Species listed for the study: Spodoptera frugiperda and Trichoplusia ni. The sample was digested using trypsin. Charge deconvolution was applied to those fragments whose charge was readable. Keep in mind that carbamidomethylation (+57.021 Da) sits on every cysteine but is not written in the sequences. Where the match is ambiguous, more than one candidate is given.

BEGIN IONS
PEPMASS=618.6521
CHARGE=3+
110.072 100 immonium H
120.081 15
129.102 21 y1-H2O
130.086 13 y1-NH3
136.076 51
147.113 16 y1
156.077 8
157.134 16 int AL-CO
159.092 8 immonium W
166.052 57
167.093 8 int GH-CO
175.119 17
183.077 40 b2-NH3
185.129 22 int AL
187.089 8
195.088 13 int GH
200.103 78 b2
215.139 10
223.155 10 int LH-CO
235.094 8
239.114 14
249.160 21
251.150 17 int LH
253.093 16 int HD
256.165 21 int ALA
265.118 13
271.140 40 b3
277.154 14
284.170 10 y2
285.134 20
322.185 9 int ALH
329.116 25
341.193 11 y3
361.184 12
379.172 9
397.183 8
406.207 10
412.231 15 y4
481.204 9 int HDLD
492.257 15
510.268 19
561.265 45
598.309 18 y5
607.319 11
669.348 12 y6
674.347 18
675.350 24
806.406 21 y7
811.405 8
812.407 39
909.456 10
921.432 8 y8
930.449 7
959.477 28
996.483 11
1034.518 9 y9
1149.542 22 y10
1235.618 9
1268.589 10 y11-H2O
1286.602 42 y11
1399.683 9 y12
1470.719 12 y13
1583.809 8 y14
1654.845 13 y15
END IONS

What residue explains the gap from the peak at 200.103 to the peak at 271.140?
The separation is 71.037, consistent with alanine (A) at residue mass 71.037.

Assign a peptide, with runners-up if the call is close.
AQALALHDLDHAWAGHK, 99%